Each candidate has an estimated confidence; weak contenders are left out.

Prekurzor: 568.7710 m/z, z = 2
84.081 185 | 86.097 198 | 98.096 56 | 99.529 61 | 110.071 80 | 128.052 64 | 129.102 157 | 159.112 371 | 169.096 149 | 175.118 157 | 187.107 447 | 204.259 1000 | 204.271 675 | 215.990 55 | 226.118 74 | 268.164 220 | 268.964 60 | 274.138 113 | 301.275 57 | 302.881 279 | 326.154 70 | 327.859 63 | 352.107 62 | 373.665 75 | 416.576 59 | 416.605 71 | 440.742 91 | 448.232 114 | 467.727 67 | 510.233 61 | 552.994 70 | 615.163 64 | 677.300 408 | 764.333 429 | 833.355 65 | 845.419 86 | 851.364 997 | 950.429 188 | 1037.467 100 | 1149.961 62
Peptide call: VSVSSGGDC[+71.0371]VR 75%
Observed mass: 1135.527 Da
Peak labels:
84.081 185 ? | 86.097 198 ? | 98.096 56 ? | 99.529 61 ? | 110.071 80 ? | 128.052 64 ? | 129.102 157 ? | 159.112 371 a2 | 169.096 149 b2-H2O | 175.118 157 y1 | 187.107 447 b2 | 204.259 1000 ? | 204.271 675 ? | 215.990 55 ? | 226.118 74 ? | 268.164 220 b3-H2O | 268.964 60 ? | 274.138 113 int(SVS) | 301.275 57 ? | 302.881 279 ? | 326.154 70 ? | 327.859 63 ? | 352.107 62 ? | 373.665 75 y7-H2O++ | 416.576 59 ? | 416.605 71 ? | 440.742 91 ? | 448.232 114 y3 | 467.727 67 ? | 510.233 61 y10-H2O++ | 552.994 70 ? | 615.163 64 ? | 677.300 408 y6 | 764.333 429 y7 | 833.355 65 y8-H2O | 845.419 86 ? | 851.364 997 y8 | 950.429 188 y9 | 1037.467 100 y10 | 1149.961 62 ?

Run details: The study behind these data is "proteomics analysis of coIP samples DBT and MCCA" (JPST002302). Sample species: Mus musculus. Experimental condition: genotype: wild type; treatment: anti-MCCA antibody pull-down. The peptides come from proteins digested with trypsin. Note that the data were acquired on Q Exactive with HCD fragmentation.